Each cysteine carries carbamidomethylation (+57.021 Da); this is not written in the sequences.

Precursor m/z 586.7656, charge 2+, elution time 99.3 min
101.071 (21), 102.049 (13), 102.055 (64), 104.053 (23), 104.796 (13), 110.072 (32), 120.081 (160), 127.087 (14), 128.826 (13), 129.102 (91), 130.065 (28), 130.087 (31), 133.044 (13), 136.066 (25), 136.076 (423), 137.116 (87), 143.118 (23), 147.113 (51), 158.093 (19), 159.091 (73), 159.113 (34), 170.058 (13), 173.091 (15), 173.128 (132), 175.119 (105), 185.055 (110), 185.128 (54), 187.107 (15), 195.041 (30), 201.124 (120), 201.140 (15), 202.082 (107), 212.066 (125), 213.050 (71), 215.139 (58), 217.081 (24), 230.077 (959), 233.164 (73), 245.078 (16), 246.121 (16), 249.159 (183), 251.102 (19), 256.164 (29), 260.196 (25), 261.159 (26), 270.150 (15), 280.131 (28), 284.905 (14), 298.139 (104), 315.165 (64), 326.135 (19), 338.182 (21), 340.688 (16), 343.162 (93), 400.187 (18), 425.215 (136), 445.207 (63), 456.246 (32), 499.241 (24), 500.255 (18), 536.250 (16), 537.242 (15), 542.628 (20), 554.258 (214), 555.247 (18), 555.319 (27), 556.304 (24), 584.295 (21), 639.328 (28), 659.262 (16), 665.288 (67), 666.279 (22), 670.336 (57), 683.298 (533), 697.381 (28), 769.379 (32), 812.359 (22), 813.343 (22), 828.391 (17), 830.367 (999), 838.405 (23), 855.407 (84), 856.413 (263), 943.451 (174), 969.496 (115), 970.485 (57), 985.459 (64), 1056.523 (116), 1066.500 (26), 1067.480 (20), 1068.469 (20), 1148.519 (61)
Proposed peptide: N(+0.98)NIFEESYR
Confidence: favoured
Close rivals: NN(+0.98)IFEESYR - outside chance
Species: Homo sapiens | Measured neutral mass: 1171.517 Da
Annotated peaks, taking the likeliest candidate:
102.06,imm E
120.08,imm F
136.08,imm Y
158.09,y1-NH3
175.12,y1
202.08,a2
212.07,b2-H2O
213.05,b2-NH3
217.08,internal ES
230.08,b2
233.16,internal IF-CO
251.10,internal SY
261.16,internal IF
315.17,a3
326.14,b3-NH3
338.18,y2
343.16,b3
425.22,y3
536.25,y4-H2O
554.26,y4
665.29,y5-H2O
666.28,y5-NH3
683.30,y5
812.36,y6-H2O
813.34,y6-NH3
830.37,y6
943.45,y7

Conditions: Sample: Homo sapiens. For digestion, trypsin was used. Fragmentation: HCD.